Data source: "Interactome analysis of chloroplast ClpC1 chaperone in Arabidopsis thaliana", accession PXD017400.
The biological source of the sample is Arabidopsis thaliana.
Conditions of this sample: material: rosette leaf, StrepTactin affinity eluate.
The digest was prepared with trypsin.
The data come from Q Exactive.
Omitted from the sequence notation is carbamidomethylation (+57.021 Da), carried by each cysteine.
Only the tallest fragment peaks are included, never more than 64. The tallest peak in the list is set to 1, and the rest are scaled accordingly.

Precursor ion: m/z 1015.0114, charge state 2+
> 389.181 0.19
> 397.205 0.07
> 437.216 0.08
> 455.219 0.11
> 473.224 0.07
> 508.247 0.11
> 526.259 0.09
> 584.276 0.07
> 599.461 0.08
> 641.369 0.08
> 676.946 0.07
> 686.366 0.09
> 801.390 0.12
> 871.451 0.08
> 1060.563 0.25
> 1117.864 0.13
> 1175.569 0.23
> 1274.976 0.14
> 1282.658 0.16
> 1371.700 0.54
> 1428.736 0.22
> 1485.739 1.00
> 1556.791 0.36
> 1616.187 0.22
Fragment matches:
y9: 1060.563
y10: 1175.569
y12: 1371.700
y12 2+: 686.366
y13: 1428.736
y14: 1485.739
y15: 1556.791
b4: 473.224
b4-H2O: 455.219
b5-H2O: 526.259
Candidate: ELETAGGPVDLTDDLDKLQ
Probability correct: 90%
Formula: C86H141N21O35
Calculated monoisotopic mass: 2027.9899 Da
Backbone bonds with an ion: 6 of 18
Precursor neutral mass: 2028.008 Da
Residues the ladder does not order: E1-T4, P8-V9, L11-Q19